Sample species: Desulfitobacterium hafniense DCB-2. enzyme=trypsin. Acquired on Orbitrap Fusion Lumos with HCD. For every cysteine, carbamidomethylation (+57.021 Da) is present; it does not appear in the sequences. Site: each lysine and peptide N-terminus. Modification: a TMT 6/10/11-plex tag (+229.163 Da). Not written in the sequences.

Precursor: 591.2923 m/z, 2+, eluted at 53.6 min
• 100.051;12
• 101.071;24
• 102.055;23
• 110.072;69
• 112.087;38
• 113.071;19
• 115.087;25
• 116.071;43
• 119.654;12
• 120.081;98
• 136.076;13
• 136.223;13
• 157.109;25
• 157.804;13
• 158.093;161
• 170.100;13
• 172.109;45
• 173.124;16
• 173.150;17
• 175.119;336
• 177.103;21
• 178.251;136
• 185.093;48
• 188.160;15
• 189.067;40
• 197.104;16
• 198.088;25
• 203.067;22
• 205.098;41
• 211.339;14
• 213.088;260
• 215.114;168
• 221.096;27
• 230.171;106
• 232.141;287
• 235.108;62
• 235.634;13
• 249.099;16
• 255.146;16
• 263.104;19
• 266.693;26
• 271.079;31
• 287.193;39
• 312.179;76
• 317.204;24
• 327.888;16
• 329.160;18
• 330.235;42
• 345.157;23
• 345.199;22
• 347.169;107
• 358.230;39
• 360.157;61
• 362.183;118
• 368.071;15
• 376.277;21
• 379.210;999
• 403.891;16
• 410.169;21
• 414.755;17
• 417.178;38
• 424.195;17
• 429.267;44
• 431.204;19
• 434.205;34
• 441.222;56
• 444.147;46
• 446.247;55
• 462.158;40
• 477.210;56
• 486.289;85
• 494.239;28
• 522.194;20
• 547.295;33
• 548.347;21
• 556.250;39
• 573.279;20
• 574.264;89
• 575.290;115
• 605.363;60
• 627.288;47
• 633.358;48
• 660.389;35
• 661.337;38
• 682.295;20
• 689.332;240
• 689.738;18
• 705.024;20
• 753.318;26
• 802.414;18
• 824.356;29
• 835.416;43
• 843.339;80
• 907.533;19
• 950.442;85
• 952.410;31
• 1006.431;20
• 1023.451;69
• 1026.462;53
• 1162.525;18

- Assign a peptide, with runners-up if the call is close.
  - GAAGFSDDGR - 99%

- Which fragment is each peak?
  immonium R-NH3 at 112.087 | immonium F at 120.081 | y1-H2O at 157.109 | y1-NH3 at 158.093 | y1 at 175.119 | y2-NH3 at 215.114 | whole tag at 230.171 | y2 at 232.141 | b1 at 287.193 | y3-H2O at 329.160 | a2 at 330.235 | y3 at 347.169 | b2 at 358.230 | b3 at 429.267 | b4 at 486.289 | a5 at 605.363 | b5 at 633.358 | y7 at 753.318 | y8 at 824.356 | b7 at 835.416 | b8 at 950.442

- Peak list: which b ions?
  b1, b2, b3, b4, b5, b7 and b8.

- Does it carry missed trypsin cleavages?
  None were missed.